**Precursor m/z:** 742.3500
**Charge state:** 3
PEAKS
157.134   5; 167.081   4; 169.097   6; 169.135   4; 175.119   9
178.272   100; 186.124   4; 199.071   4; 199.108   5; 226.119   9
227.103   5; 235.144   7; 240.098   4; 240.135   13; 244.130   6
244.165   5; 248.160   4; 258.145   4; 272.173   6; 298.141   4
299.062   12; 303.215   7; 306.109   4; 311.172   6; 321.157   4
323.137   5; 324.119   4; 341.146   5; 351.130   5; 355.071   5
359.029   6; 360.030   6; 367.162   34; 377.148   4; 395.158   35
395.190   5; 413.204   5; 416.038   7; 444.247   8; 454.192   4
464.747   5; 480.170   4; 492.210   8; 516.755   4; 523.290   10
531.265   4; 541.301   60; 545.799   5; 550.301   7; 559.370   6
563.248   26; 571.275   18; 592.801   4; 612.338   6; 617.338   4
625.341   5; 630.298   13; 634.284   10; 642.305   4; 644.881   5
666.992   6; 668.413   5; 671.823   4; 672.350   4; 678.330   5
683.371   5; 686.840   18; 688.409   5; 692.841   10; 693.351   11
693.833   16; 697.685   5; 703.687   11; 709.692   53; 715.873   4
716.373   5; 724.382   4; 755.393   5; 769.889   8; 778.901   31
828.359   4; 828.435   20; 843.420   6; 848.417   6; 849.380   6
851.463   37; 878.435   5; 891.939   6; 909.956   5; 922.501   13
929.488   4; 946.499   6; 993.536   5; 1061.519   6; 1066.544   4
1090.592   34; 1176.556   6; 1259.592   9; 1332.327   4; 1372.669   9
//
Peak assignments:
303.22	y2
559.37	y4
688.41	y5
946.50	y7
1061.52	y8
531.27	y8^2
1176.56	y9
571.28	b5
642.31	b6
755.39	b7
929.49	y7-17
464.75	y7-18^2
1259.59	y10-98
630.30	y10-98^2
1372.67	y11-98
686.84	y11-98^2
778.90	y13-98^2
828.44	y14-98^2
454.19	b4-18
851.46	b8-17
1066.54	b10-98
709.69	p-98^3
Match: [Acetyl]-ADDKVAILT[Phospho]DDEEEQKRK
Est. probability: 0.99
Other possibilities: none in contention
PTMs: acetylation on the N-terminus and phosphorylation on T9; Chemical formula: C89H150N25O39P; Error: +1.0 ppm; Backbone bonds with an ion: 9 of 17; Order not fixed by the main ion series: A1-V5, L8-T9, Q15-K16, R17-K18

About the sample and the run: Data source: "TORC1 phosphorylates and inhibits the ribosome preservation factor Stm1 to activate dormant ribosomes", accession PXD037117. Organisms in this study: Saccharomyces cerevisiae and Homo sapiens. Experimental condition: extract: phosphopeptides (Fe(III)-IMAC enrichment). Spectra from Orbitrap Fusion Lumos.